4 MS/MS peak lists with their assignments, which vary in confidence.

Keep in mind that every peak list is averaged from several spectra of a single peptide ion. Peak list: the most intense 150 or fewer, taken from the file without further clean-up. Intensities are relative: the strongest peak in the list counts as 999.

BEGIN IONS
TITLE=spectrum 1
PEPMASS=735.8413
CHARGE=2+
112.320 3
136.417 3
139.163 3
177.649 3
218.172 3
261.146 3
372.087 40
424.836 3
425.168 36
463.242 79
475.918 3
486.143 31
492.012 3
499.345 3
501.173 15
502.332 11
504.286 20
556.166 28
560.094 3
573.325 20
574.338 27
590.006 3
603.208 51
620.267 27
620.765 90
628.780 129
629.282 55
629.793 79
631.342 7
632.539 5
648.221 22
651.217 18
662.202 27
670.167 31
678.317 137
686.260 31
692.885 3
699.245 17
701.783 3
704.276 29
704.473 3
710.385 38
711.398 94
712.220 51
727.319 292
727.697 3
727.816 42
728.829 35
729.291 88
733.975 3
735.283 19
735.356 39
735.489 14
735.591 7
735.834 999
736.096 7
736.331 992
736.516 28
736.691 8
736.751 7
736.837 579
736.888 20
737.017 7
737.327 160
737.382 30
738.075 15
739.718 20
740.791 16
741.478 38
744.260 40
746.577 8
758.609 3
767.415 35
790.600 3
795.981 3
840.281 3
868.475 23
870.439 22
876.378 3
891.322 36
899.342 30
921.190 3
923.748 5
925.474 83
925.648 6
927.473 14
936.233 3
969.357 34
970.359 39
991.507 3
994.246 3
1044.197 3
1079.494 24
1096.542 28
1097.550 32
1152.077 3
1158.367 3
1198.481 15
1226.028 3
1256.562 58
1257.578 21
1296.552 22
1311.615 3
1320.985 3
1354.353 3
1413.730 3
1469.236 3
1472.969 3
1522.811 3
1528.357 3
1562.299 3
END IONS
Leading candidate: DVC[+57.0215]GNGTGHAEVVR
Confidence: 0.99
Fragment matches: precursor++ (735.834) | precursor++ 13C (736.331) | precursor-NH3++ (727.319) | y13++ (678.317) | y12++ (628.780) | y9 (925.474) | y9++ (463.242) | y12++ 13C2 (629.793) | y12 (1256.562) | y12++ 13C (629.282) | b6 (603.208) | precursor-NH3++ 13C (727.816) | b8-NH3 (744.260) | b10 13C (970.359) | y6 (710.385) | y7 (767.415) | b10 (969.357) | y11 13C (1097.550) | b7-H2O (686.260) | b7 (704.276) | y11 (1096.542) | y12-NH3++ (620.267) | y11-NH3 (1079.494) | y8 (868.475) | b13 (1296.552) | y12 13C (1257.578) | y5 (573.325)

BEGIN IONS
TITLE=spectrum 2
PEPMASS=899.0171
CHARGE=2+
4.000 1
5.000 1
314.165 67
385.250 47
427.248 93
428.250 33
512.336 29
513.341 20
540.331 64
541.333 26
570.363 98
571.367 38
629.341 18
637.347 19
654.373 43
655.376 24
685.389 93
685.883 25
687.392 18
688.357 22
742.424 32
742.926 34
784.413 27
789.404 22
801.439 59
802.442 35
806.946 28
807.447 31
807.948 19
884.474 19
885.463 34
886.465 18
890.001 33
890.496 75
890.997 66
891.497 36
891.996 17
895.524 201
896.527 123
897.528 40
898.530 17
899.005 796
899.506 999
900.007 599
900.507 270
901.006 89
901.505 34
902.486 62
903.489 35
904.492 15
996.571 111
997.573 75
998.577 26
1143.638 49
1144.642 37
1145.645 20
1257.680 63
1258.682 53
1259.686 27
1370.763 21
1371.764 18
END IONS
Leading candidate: ALELLNFTPIN[+0.9840]GKPIR
Confidence: 0.99
Fragment matches: precursor++ 13C (899.506) | precursor++ (899.005) | precursor++ 13C2 (900.007) | precursor++ 13C3 (900.507) | y8 (895.524) | y8 13C (896.527) | y9 (996.571) | y5 (570.363) | y6 (685.389) | b4 (427.248) | precursor-NH3++ (890.496) | y9 13C (997.573) | b3 (314.165) | precursor-NH3++ 13C (890.997) | b5 (540.331) | y11 (1257.680) | b8 (902.486) | b7 (801.439) | y11 13C (1258.682) | y10 (1143.638) | y3 (385.250) | b6 (654.373) | y8 13C2 (897.528) | y5 13C (571.367) | y10 13C (1144.642) | precursor-NH3++ 13C2 (891.497) | b8 13C (903.489) | b7 13C (802.442) | y13++ 13C (742.926) | b8-NH3 (885.463) | precursor-H2O++ (890.001) | b4 13C (428.250) | y13++ (742.424) | y14++ 13C (807.447) | a5 (512.336) | y14++ (806.946) | y11 13C2 (1259.686) | b7-NH3 (784.413) | b5 13C (541.333) | y9 13C2 (998.577) | b6 13C (655.376) | y12 (1370.763) | a5 13C (513.341) | y10 13C2 (1145.645) | b6-NH3 (637.347) | y14++ 13C2 (807.948) | b8-H2O (884.474) | y11++ (629.341) | b8-NH3 13C (886.465) | y12 13C (1371.764) | precursor-NH3++ 13C3 (891.996) | y8 13C3 (898.530) | b8 13C2 (904.492)

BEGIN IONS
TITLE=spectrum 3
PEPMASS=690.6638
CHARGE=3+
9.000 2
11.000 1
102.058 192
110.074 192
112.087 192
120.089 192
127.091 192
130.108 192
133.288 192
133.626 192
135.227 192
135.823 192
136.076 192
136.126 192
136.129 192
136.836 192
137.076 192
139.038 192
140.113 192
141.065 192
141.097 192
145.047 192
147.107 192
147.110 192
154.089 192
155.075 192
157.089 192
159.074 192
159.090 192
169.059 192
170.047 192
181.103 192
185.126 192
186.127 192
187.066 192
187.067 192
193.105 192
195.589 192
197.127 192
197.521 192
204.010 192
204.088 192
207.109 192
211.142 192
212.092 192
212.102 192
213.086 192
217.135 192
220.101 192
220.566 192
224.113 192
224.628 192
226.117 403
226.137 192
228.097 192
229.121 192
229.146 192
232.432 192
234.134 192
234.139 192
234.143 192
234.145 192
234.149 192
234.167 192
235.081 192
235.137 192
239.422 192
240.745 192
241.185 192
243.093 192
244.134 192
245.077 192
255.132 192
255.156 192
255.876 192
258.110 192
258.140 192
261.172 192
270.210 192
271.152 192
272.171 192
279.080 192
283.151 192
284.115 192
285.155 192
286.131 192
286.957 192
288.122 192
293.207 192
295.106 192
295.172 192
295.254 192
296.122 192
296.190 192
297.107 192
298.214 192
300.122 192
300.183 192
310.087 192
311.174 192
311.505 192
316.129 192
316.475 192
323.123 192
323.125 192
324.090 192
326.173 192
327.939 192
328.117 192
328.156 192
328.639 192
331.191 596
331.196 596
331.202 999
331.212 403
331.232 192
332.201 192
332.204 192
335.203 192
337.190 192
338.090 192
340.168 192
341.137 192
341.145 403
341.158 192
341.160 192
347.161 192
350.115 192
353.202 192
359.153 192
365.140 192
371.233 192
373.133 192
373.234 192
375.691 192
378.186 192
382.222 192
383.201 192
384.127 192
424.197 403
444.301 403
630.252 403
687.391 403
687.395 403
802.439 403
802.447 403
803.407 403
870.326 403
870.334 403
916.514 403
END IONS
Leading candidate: AMM[+15.9949]DEYLVGEIDAATIPSK
Confidence: 0.65
Other possibilities: AM[+15.9949]MDEYLVGEIDAATIPSK [0.25]
The site of the modification is ambiguous.
Fragment matches, taking the likeliest candidate: y3 (331.196) | y7 (687.395) | y8 (802.439) | y15++ (803.407) | b7 (870.334) | immonium E (102.058) | immonium Y (136.076) | y1 (147.110) | y2 (234.145) | y6-NH3++ (300.183) | y7-H2O++ (335.203) | b3 (350.115)

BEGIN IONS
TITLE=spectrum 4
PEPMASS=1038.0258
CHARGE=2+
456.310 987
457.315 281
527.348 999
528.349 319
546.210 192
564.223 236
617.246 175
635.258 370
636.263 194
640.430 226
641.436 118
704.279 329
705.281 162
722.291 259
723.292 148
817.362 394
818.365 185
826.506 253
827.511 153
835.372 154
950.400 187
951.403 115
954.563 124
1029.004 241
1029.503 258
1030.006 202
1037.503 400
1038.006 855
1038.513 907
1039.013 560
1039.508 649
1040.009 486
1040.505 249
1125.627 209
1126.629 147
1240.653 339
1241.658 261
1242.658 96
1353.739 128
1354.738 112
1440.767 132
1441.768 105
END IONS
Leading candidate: AFESEASIDGNQWIAPVLK
Confidence: 0.99
Fragment matches: y5 (527.348) | y4 (456.310) | precursor++ 13C (1038.513) | precursor++ (1038.006) | precursor++ 13C3 (1039.508) | precursor++ 13C2 (1039.013) | b8-H2O (817.362) | b6 (635.258) | y11 (1240.653) | b7-H2O (704.279) | y5 13C (528.349) | y4 13C (457.315) | y11 13C (1241.658) | b7 (722.291) | precursor-H2O++ 13C (1029.503) | y7 (826.506) | precursor-H2O++ (1029.004) | b5 (564.223) | y6 (640.430) | y10 (1125.627) | precursor-H2O++ 13C2 (1030.006) | b6 13C (636.263) | b5-H2O (546.210) | b9 (950.400) | b8-H2O 13C (818.365) | b6-H2O (617.246) | b7-H2O 13C (705.281) | b8 (835.372) | y7 13C (827.511) | b7 13C (723.292) | y10 13C (1126.629) | y13 (1440.767) | y12 (1353.739) | y8 (954.563) | y6 13C (641.436) | b9 13C (951.403) | y12 13C (1354.738) | y13 13C (1441.768) | y11 13C2 (1242.658)

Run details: The biological material was derived from Zea mays. Fragmentation = CID.